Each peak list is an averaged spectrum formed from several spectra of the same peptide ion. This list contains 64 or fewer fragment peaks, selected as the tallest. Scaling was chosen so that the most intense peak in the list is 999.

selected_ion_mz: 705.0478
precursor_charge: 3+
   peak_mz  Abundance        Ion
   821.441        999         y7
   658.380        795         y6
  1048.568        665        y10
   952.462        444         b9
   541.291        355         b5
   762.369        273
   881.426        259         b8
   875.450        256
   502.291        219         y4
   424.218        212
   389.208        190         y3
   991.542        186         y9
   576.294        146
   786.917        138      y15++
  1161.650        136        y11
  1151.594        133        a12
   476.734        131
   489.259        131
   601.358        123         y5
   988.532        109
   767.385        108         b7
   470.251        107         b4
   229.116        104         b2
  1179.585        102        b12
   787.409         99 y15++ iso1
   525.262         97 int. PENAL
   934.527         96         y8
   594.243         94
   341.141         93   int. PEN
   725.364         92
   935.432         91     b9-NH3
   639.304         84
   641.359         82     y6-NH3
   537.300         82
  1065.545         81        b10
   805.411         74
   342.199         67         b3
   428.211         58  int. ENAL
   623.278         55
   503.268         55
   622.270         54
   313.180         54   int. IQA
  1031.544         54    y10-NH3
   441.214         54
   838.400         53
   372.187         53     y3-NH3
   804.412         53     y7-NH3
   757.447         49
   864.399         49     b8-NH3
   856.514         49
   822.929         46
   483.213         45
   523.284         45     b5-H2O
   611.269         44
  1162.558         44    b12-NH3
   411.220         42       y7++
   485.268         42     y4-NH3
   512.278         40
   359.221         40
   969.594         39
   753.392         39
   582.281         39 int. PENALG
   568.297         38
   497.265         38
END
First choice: VEIQAPENALGGIYGVLNQK
Reliability: very high
Next best: none
PTMs: none | Chemical formula: C94H153N25O30 | Calculated mass: 2112.1215 Da | Share of listed intensity explained: 72% | Cleavages seen: 15 of 19 | Residues whose order the peaks leave open: V1-E2, P6-E7, N18-K20

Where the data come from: The sample material stems from Zea mays. The experiment used CID for fragmentation.